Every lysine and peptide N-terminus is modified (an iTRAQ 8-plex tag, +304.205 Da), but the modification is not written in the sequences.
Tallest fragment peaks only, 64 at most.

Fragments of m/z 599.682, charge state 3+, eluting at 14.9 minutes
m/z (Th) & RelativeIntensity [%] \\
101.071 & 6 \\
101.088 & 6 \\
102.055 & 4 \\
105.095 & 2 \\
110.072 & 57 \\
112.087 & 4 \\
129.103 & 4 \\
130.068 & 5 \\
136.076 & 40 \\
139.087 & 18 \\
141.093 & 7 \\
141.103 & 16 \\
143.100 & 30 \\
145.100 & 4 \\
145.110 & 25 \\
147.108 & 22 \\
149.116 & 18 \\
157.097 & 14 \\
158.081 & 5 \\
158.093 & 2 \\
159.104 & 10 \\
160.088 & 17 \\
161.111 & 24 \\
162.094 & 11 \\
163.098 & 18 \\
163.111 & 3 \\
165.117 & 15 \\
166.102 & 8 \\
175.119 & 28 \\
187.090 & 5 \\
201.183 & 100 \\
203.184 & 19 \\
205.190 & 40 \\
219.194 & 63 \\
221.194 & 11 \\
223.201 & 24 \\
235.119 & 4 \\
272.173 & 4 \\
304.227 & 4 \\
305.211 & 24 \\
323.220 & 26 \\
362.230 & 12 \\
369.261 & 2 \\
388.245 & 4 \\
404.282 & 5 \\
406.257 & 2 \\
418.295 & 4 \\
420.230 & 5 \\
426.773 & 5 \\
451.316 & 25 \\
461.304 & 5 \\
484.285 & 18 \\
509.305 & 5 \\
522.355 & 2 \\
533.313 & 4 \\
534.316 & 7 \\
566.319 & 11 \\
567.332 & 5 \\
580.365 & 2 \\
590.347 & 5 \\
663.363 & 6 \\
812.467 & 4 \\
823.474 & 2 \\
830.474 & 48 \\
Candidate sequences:
- KDDPSLITSGR (0.90)
Mods: only the fixed ones; Molecular formula: C63[13C]14H133N21[15N]2O25; Calculated monoisotopic mass: 1796.0253 Da; Explained intensity: 17%; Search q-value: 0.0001; Organism: Acanthochromis polyacanthus; Observed mass: 1796.024 Da
Assignments: 112.087 R-17 immonium | 158.093 y(1)-17 | 160.088 y(3)^2 | 175.119 y(1) | 305.211 cleaved tag | 369.261 b(1)^2 | 426.773 b(2)^2 | 484.285 b(3)^2 | 567.332 b(5)-18^2 | 812.467 y(8)-18 | 830.474 y(8)

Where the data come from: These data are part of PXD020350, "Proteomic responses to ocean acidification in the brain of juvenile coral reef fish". Sample from Acanthochromis polyacanthus. Experimental condition: material: whole brain; time: juvenile, 5 weeks old; extract: protein, tryptic peptides, SCX fractionated; mixed channels: control and elevated CO2 (short-term, long-term, inter-generational) for sensitive and tolerant parental phenotypes. Cleaved with trypsin. Spectra from Q Exactive HF.